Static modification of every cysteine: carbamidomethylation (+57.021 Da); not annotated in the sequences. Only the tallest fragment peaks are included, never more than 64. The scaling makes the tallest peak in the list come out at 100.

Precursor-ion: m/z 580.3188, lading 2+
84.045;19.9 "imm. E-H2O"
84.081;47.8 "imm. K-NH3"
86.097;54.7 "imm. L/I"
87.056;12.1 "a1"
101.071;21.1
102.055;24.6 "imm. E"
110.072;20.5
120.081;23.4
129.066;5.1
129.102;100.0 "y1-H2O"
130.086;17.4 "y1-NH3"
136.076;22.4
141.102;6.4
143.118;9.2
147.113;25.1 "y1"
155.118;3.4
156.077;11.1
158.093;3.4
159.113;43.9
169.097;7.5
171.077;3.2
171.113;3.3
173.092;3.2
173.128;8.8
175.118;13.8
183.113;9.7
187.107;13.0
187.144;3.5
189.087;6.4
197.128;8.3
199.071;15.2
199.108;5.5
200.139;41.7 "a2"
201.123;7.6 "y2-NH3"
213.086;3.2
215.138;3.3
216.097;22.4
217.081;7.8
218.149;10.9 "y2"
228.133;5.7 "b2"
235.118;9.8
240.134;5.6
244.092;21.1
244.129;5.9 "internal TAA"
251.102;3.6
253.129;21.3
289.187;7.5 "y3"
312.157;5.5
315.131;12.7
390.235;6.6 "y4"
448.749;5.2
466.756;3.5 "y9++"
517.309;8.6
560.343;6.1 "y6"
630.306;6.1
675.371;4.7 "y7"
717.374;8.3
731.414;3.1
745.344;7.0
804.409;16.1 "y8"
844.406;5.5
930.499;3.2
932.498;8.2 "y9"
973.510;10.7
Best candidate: NLKEDGITAAK (near certain, 99%)
PTMs: none
Calculated mass: 1158.6245 Da
Error: -1.2 ppm
Explained intensity: 49%
Backbone bonds with an ion: 8 of 10
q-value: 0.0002
Source protein: Guanine nucleotide-binding protein G(o) subunit alpha (gnao1a, F8W442)
Taxon: Danio rerio
Stretches of unproven order: N1-L2, G6-I7

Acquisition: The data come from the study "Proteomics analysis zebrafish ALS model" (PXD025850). Derived from Danio rerio. Sample conditions: material: whole larvae; time: 6 days post fertilization. The protein sample was treated with trypsin for digestion. The instrument used was Q Exactive.